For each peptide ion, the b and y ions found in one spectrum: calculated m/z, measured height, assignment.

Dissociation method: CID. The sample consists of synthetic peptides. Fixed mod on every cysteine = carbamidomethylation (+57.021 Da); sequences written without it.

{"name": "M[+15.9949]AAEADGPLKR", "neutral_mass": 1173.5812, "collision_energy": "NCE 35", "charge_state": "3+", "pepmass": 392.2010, "peaks": [[605.224,15,"b6"],[570.372,2,"y5"],[514.280,18,"y10²⁺"],[478.762,88,"y9²⁺"],[443.243,15,"y8²⁺"],[378.722,20,"y7²⁺"],[343.203,10,"y6²⁺"],[290.117,5,"b3"],[285.690,100,"y5²⁺"],[219.080,10,"b2"],[175.119,5,"y1"]]}

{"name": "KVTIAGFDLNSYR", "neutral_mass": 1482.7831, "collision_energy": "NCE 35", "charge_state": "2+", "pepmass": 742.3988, "peaks": [[1355.695,17,"y12"],[1309.679,3,"b12"],[1256.627,63,"y11"],[1155.579,20,"y10"],[1146.615,2,"b11"],[1059.583,3,"b10"],[1042.495,88,"y9"],[971.458,100,"y8"],[945.540,5,"b9"],[914.437,19,"y7"],[832.456,18,"b8"],[767.368,18,"y6"],[717.429,9,"b7"],[678.351,3,"y12²⁺"],[655.343,2,"b12²⁺"],[652.341,29,"y5"],[628.817,2,"y11²⁺"],[578.293,2,"y10²⁺"],[570.361,6,"b6"],[539.257,9,"y4"],[521.751,2,"y9²⁺"],[513.340,17,"b5"],[486.233,2,"y8²⁺"],[442.302,9,"b4"],[425.214,6,"y3"],[338.182,3,"y2"],[329.218,3,"b3"],[228.171,3,"b2"]]}

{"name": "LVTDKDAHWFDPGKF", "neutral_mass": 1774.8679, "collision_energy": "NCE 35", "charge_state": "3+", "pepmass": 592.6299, "peaks": [[896.430,6,"y7"],[880.452,6,"b8"],[831.899,2,"y14²⁺"],[805.902,11,"b14²⁺"],[782.365,40,"y13²⁺"],[743.393,4,"b7"],[741.854,19,"b13²⁺"],[731.841,3,"y12²⁺"],[713.344,1,"b12²⁺"],[710.351,6,"y6"],[674.328,5,"y11²⁺"],[672.356,23,"b6"],[664.817,100,"b11²⁺"],[607.304,2,"b10²⁺"],[563.282,2,"y5"],[557.329,3,"b5"],[552.767,18,"y9²⁺"],[533.769,10,"b9²⁺"],[517.248,1,"y8²⁺"],[448.255,83,"y4"],[440.730,6,"b8²⁺"],[429.234,4,"b4"],[314.207,1,"b3"],[294.181,3,"y2"],[213.160,4,"b2"]]}

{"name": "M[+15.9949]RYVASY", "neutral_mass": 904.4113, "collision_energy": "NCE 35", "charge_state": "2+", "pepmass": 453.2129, "peaks": [[758.383,1,"y6"],[724.345,100,"b6"],[637.313,79,"b5"],[602.282,4,"y5"],[566.276,36,"b4"],[467.207,3,"b3"],[439.219,23,"y4"],[362.676,13,"b6²⁺"],[340.150,23,"y3"],[304.144,8,"b2"],[269.113,61,"y2"],[182.081,52,"y1"]]}

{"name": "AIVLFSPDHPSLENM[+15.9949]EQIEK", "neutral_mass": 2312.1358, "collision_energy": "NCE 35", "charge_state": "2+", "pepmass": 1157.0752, "peaks": [[1924.911,8,"b17"],[1916.870,10,"y16"],[1796.852,10,"b16"],[1769.801,27,"y15"],[1682.769,46,"y14"],[1667.810,8,"b15"],[1585.716,13,"y13"],[1520.774,12,"b14"],[1470.689,36,"y12"],[1406.731,40,"b13"],[1333.630,100,"y11"],[1277.689,27,"b12"],[1236.578,19,"y10"],[1164.605,4,"b11"],[1149.546,6,"y9"],[1121.557,29,"y19²⁺"],[1084.022,37,"b19²⁺"],[1077.573,12,"b10"],[1065.015,53,"y18²⁺"],[1036.462,27,"y8"],[1019.501,18,"b18²⁺"],[1015.480,33,"y17²⁺"],[980.520,85,"b9"],[962.959,9,"b17²⁺"],[958.938,8,"y16²⁺"],[907.419,28,"y7"],[898.930,19,"b16²⁺"],[885.404,27,"y15²⁺"],[843.461,23,"b8"],[841.888,19,"y14²⁺"],[834.409,8,"b15²⁺"],[793.376,17,"y6"],[760.891,3,"b14²⁺"],[735.848,10,"y12²⁺"],[728.434,8,"b7"],[703.869,18,"b13²⁺"],[667.319,10,"y11²⁺"],[646.341,4,"y5"],[631.381,15,"b6"],[618.792,13,"y10²⁺"],[544.349,18,"b5"],[539.290,12,"b10²⁺"],[517.298,5,"y4"],[397.281,12,"b4"],[389.239,10,"y3"]]}

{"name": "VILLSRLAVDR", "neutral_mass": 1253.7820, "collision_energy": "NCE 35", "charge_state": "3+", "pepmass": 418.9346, "peaks": [[578.364,3,"y10²⁺"],[521.822,100,"y9²⁺"],[465.280,7,"y8²⁺"],[460.251,2,"y4"],[408.738,2,"y7²⁺"],[389.214,2,"y3"],[341.734,1,"b6²⁺"],[326.244,2,"b3"],[213.160,8,"b2"]]}

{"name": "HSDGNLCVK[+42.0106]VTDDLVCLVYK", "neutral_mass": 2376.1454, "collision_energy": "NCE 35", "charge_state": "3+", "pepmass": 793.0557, "peaks": [[1494.787,1,"y12"],[1324.682,6,"y11"],[1225.613,12,"y10"],[1152.547,7,"b10"],[1124.566,11,"y9"],[1116.027,24,"b19²⁺"],[1077.035,3,"y18²⁺"],[1053.478,9,"b9"],[1034.495,100,"b18²⁺"],[1009.539,8,"y8"],[984.961,31,"b17²⁺"],[933.989,2,"y15²⁺"],[928.419,15,"b16²⁺"],[894.512,5,"y7"],[883.373,9,"b8"],[877.447,3,"y14²⁺"],[848.404,28,"b15²⁺"],[798.870,2,"b14²⁺"],[784.304,19,"b7"],[781.428,31,"y6"],[747.897,8,"y12²⁺"],[742.328,10,"b13²⁺"],[684.814,5,"b12²⁺"],[682.359,33,"y5"],[662.844,3,"y11²⁺"],[627.301,10,"b11²⁺"],[624.274,4,"b6"],[613.310,6,"y10²⁺"],[576.777,12,"b10²⁺"],[562.786,3,"y9²⁺"],[527.243,8,"b9²⁺"],[522.329,9,"y4"],[511.190,2,"b5"],[447.760,1,"y7²⁺"],[442.190,1,"b8²⁺"],[409.245,9,"y3"],[341.683,1,"y5²⁺"],[310.176,19,"y2"]]}

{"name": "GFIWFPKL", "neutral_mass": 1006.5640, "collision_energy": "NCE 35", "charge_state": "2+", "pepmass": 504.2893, "peaks": [[876.477,20,"b7"],[803.481,41,"y6"],[748.382,9,"b6"],[690.397,100,"y5"],[651.329,23,"b5"],[504.318,2,"y4"],[475.779,43,"y7²⁺"],[438.742,28,"b7²⁺"],[402.244,88,"y6²⁺"],[357.250,27,"y3"],[318.181,31,"b3"],[260.197,16,"y2"],[205.097,20,"b2"]]}

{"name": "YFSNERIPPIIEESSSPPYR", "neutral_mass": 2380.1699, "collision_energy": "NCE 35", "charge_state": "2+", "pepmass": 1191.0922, "peaks": [[1849.897,14,"b16"],[1762.865,3,"b15"],[1675.833,2,"b14"],[1588.801,21,"b13"],[1584.827,16,"y14"],[1471.743,100,"y13"],[1459.758,19,"b12"],[1374.690,7,"y12"],[1330.715,5,"b11"],[1277.637,3,"y11"],[1217.631,4,"b10"],[1164.553,8,"y10"],[1109.561,2,"y19²⁺"],[1104.547,2,"b9"],[1051.469,5,"y9"],[1036.026,6,"y18²⁺"],[1007.495,2,"b8"],[992.510,4,"y17²⁺"],[935.489,2,"y16²⁺"],[922.427,27,"y8"],[910.442,17,"b7"],[870.968,49,"y15²⁺"],[797.358,38,"b6"],[794.904,13,"b13²⁺"],[793.384,32,"y7"],[736.375,5,"y13²⁺"],[730.383,2,"b12²⁺"],[706.352,3,"y6"],[641.257,2,"b5"],[619.320,4,"y5"],[582.780,1,"y10²⁺"],[532.288,16,"y4"],[435.235,1,"y3"]]}

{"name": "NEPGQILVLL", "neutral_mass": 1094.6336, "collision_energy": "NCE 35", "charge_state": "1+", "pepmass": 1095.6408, "peaks": [[981.598,2,"y9"],[964.546,100,"b9"],[852.555,81,"y8"],[851.462,79,"b8"],[752.394,17,"b7"],[639.310,10,"b6"],[526.226,2,"b5"]]}

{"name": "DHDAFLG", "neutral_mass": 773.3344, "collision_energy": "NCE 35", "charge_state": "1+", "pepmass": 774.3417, "peaks": [[699.310,100,"b6"],[659.315,5,"y6"],[586.226,60,"b5"],[522.256,1,"y5"],[439.157,14,"b4"],[368.120,6,"b3"],[253.093,3,"b2"]]}

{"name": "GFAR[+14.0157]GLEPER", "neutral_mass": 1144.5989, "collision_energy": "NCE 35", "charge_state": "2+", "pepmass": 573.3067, "peaks": [[971.495,41,"b9"],[941.516,2,"y8"],[745.399,100,"b7"],[700.362,24,"y6"],[643.341,4,"y5"],[616.357,7,"b6"],[544.796,11,"y9²⁺"],[530.257,6,"y4"],[503.272,1,"b5"],[486.251,1,"b9²⁺"],[471.262,8,"y8²⁺"],[446.251,5,"b4"],[435.743,4,"y7²⁺"],[421.730,1,"b8²⁺"],[401.214,77,"y3"],[276.134,3,"b3"],[252.140,1,"b5²⁺"],[205.097,2,"b2"],[175.119,14,"y1"]]}

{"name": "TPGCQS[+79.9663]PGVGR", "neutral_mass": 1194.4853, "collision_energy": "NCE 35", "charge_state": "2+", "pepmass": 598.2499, "peaks": [[1021.381,2,"b10"],[997.392,9,"y9"],[964.359,2,"b9"],[940.371,2,"y8"],[865.291,1,"b8"],[808.270,2,"b7"],[780.340,4,"y7"],[711.217,6,"b6"],[652.281,10,"y6"],[547.726,42,"y10²⁺"],[544.218,15,"b5"],[499.200,51,"y9²⁺"],[485.283,100,"y5"],[470.689,5,"y8²⁺"],[416.160,8,"b4"],[390.674,2,"y7²⁺"],[388.230,6,"y4"],[331.209,6,"y3"],[326.644,1,"y6²⁺"],[256.129,2,"b3"],[232.140,18,"y2"],[199.108,3,"b2"],[175.119,3,"y1"]]}

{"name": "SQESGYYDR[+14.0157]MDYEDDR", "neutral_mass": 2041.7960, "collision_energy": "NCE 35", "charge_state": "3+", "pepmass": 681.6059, "peaks": [[914.360,100,"y14²⁺"],[877.336,4,"b14²⁺"],[849.839,40,"y13²⁺"],[812.306,1,"y6"],[806.323,18,"y12²⁺"],[777.812,5,"y11²⁺"],[697.279,4,"y5"],[696.280,9,"y10²⁺"],[673.770,4,"b11²⁺"],[652.257,3,"b6"],[616.256,1,"b10²⁺"],[614.749,3,"y9²⁺"],[557.235,2,"y8²⁺"],[432.173,1,"b4"],[345.140,3,"b3"],[290.146,3,"y2"],[216.098,6,"b2"]]}